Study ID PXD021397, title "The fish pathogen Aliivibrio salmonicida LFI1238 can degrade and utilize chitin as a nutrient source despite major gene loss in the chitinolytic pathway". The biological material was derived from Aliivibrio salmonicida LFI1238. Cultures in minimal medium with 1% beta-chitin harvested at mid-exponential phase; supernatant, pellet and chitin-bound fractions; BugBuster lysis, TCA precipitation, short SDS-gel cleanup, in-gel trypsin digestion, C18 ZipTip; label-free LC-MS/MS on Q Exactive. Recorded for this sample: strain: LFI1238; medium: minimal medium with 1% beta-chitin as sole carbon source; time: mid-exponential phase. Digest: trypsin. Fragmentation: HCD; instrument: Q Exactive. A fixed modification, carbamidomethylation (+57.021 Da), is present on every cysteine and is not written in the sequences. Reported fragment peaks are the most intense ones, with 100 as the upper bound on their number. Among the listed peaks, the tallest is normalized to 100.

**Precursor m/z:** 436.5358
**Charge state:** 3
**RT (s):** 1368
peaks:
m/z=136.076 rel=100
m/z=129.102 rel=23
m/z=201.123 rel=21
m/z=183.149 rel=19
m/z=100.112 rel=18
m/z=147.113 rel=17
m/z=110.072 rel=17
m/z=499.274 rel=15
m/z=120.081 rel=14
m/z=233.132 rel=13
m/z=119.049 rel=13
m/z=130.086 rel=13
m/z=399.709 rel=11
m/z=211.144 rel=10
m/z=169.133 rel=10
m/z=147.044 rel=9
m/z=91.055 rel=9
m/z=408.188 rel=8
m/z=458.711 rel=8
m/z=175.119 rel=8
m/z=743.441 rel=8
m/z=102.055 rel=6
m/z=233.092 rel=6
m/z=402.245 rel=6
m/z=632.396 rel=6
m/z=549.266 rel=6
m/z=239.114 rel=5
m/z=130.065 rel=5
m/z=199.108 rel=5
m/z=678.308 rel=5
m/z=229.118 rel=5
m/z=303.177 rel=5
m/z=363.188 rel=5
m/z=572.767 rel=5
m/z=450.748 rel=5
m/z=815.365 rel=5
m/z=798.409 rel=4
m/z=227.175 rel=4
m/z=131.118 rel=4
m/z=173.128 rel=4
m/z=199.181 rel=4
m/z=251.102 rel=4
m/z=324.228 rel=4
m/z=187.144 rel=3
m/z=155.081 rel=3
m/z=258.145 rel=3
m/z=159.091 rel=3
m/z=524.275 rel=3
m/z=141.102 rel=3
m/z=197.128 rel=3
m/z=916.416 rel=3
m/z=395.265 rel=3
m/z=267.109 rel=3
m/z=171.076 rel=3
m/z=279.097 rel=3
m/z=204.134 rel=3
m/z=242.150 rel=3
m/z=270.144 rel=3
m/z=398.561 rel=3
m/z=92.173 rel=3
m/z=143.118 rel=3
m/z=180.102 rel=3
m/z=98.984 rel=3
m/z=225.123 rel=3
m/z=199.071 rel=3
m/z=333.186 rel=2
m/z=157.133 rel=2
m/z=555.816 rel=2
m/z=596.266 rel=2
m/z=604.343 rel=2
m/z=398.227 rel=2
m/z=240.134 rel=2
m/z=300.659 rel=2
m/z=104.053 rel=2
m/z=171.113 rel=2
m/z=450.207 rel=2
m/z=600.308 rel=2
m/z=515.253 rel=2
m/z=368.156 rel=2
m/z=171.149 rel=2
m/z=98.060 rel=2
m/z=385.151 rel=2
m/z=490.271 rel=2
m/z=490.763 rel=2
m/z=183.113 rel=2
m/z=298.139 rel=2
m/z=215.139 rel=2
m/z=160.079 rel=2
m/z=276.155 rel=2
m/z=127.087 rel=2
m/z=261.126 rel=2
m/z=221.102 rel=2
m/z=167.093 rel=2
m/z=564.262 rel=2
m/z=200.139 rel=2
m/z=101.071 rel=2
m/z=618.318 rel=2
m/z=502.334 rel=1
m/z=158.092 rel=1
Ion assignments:
y1+	147.113
y2+	276.155
y3+	363.188
y4+	549.266
y5+	678.308
y6+	815.365
y6++	408.188
y7+	916.416
y7++	458.711
y8++	515.253
y9++	572.767
b2+	279.097
y1-H2O+	129.102
y1-NH3+	130.086
y2-H2O+	258.145
a2+	251.102
internal-THE	368.156
immonium E	102.055
immonium H	110.072
immonium Y	136.076
immonium W	159.091
Top hit: YDLTHEWSEK
How sure: 99%
Also possible: nothing close
Molecular formula: C59H82N14O20
Precursor error: +2.0 ppm
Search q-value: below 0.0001
Residues whose order the peaks leave open: none